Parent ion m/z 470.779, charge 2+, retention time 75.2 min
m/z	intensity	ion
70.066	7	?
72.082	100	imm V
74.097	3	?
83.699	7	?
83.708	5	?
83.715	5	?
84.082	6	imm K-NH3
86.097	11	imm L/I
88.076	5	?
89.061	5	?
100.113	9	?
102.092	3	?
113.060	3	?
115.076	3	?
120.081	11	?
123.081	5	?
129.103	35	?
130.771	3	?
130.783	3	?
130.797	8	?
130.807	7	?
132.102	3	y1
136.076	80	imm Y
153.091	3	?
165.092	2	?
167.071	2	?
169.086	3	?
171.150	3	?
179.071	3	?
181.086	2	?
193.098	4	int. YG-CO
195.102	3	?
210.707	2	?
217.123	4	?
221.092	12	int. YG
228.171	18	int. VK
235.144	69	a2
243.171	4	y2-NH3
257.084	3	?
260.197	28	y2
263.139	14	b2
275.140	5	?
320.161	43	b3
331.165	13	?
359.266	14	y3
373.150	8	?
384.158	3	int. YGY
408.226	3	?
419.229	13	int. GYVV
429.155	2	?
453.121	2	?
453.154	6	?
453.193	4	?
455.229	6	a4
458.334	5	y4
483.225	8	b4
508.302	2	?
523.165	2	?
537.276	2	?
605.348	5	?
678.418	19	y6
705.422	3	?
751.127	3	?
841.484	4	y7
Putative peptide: VYGYVVKL
Conf.: very high, 99%
Alternative assignments: none
PTMs: none
Theoretical neutral mass: 939.5430 Da
Explained intensity: 68%
Bonds covered: 7 of 7
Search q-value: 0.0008
From protein: Receptor-type tyrosine-protein phosphatase C (PTPRC, P08575)
Location: 881-888
Species: Homo sapiens
Residues the ladder does not order: none

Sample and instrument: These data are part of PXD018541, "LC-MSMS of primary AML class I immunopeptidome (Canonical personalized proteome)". Sample organism: Homo sapiens. Conditions of this sample: material: leukemic blasts; clinical group: acute myeloid leukemia; extract: MHC class I peptides. The spectra come from peptides that were not subjected to protease digestion. These spectra were measured on Q Exactive HF.